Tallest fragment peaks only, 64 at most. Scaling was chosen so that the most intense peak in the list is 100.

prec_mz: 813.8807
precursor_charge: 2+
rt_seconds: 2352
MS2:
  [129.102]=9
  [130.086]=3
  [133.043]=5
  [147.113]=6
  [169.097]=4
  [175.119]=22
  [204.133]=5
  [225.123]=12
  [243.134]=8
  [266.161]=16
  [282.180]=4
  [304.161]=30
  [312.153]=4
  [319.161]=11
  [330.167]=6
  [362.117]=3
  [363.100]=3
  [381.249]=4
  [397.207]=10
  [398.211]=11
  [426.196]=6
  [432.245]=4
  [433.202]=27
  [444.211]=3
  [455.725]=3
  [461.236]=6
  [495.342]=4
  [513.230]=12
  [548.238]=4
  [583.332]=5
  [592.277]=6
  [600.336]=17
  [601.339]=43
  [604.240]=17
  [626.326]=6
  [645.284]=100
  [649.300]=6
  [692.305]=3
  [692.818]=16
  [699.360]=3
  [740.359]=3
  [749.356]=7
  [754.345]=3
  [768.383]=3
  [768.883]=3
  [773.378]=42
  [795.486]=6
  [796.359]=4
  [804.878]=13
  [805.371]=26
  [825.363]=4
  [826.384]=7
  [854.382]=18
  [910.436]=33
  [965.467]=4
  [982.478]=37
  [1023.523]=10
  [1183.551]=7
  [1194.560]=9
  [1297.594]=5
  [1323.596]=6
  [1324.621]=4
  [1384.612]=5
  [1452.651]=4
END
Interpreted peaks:
175.12 → y1 +R
304.16 → y2 +E
433.20 → y3 +E
548.24 → y4 +D
645.28 → y5 +P
773.38 → y6 +K
910.44 → y7 +H
455.73 → y7^2
1023.52 → y8 +L
1183.55 → y9 +C[+57.0215]
592.28 → y9^2
1297.59 → y10 +N
649.30 → y10^2
692.82 → y11^2 +S
749.36 → y12^2 +L
243.13 → b2 +[+42.0106]-SL
330.17 → b3 +S
444.21 → b4 +N
604.24 → b5 +C[+57.0215]
854.38 → b7 +LH
982.48 → b8 +K
1194.56 → b10 +PD
1323.60 → b11 +E
1452.65 → b12 +E
740.36 → y12-H2O^2
225.12 → b2-H2O
312.15 → b3-H2O
426.20 → b4-H2O
826.38 → a7
804.88 → parent-H2O^2
805.37 → parent-NH3^2
266.16 → internal HK
133.04 → imm C(cam)
Leading candidate: [+42.0106]-SLSNC[+57.0215]LHKPDEER (prob. 70%); [+42.0106]-SLSNC[+57.0215]IHKPDEER (prob. 30%)
These differ only by I and L, which have the same mass.
Neutral mass: 1625.747 Da

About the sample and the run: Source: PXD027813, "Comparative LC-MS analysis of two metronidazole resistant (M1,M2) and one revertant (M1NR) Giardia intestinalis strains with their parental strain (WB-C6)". Sample species: Giardia lamblia ATCC 50803. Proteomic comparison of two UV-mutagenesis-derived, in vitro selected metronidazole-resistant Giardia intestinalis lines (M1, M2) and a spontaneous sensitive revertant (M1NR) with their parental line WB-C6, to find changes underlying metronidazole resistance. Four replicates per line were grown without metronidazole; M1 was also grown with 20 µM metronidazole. Conditions of this sample: material: trophozoite cells; medium: TYI-S-33; strain: WB-C6; genotype: parental, metronidazole sensitive. Protease used: trypsin. Peptides were fragmented with HCD and the spectra were recorded on Q Exactive Plus.